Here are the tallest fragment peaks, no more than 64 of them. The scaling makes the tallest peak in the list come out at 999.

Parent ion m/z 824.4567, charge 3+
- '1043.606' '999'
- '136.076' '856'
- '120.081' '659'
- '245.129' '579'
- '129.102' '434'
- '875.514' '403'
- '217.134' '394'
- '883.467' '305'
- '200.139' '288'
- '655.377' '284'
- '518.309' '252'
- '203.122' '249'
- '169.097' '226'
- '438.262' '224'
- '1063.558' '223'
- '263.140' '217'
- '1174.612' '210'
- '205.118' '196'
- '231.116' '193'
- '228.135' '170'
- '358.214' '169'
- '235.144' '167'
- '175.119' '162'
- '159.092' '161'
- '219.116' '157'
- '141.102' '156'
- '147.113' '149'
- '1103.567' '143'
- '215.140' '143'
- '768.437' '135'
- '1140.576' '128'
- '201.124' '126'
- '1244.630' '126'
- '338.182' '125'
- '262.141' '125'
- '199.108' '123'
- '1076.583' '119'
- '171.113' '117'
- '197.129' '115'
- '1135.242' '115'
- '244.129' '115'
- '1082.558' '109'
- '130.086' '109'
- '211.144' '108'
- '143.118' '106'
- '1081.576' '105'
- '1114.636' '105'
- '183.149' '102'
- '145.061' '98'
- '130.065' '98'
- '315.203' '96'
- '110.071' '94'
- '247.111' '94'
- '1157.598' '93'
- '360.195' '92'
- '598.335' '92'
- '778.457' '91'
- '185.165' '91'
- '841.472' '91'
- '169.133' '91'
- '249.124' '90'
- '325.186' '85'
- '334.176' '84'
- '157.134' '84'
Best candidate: SHLFLGIDPTYLAPAPFIPVFR (near certain)
Modifications: none; Calculated mass: 2470.3413 Da; Precursor error: +2.8 ppm; Intensity explained: 41%; Bond coverage: 12 of 21; Order not fixed by the main ion series: S1-L3, F4-L5, G6-I7, P9-T10, P14-A15, F17-I18, P19-F21
Fragment assignments: 110.071 = imm H | 120.081 = imm F | 136.076 = imm Y | 175.119 = y1+ | 338.182 = b3+ | 358.214 = internal-PFI | 438.262 = y7++ | 518.309 = y4+ | 598.335 = b5+ | 768.437 = b7+ | 778.457 = y6+ | 875.514 = y7+ | 883.467 = b8+ | 1043.606 = y9+ | 1063.558 = b10-H2O+ | 1081.576 = b10+ | 1114.636 = y10+ | 1244.630 = b11+

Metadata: Proteolysis was carried out with trypsin. Fragmentation: HCD; instrument: Orbitrap Exploris 480.